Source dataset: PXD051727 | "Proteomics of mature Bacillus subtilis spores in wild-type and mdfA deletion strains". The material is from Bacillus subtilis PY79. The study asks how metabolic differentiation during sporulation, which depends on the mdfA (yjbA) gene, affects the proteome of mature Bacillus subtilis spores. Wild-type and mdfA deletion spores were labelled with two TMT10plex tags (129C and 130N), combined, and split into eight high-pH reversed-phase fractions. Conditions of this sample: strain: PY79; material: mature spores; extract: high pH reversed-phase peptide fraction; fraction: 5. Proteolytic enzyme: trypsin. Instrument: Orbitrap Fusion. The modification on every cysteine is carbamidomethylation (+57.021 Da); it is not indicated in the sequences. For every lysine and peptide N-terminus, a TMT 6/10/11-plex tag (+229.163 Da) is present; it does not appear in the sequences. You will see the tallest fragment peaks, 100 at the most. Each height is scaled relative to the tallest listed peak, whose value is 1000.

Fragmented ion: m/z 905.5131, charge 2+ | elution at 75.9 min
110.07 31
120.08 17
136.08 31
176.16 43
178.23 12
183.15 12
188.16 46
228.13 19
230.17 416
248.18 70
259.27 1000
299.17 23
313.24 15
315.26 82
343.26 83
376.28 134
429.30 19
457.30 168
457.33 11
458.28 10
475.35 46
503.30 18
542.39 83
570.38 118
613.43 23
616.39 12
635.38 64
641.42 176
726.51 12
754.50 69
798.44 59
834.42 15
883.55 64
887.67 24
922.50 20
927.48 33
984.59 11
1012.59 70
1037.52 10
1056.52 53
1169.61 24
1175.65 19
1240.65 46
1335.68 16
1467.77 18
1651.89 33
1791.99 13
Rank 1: INLAIEEYCVK
Reliability: 0.99
Chemical formula: C76[13C]8H138N16[15N]2O23S | Calculated mass: 1809.0112 Da | Taxon: Bacillus subtilis | Neutral mass: 1809.012 Da
Fragment annotation: imm. Y (136.08); internal-NL (228.13); whole tag (230.17); internal-NLA (299.17); a1+ (315.26); b1+ (343.26); y1+ (376.28); a2+ (429.30); b2+ (457.30); y2+ (475.35); a3+ (542.39); b3+ (570.38); a4+ (613.43); y3+ (635.38); b4+ (641.42); a5+ (726.51); b5+ (754.50); y4+ (798.44); b6+ (883.55); y5+ (927.48); a7+ (984.59); b7+ (1012.59); y6+ (1056.52); y7+ (1169.61); b8+ (1175.65); y8+ (1240.65); b9+ (1335.68); y10+ (1467.77)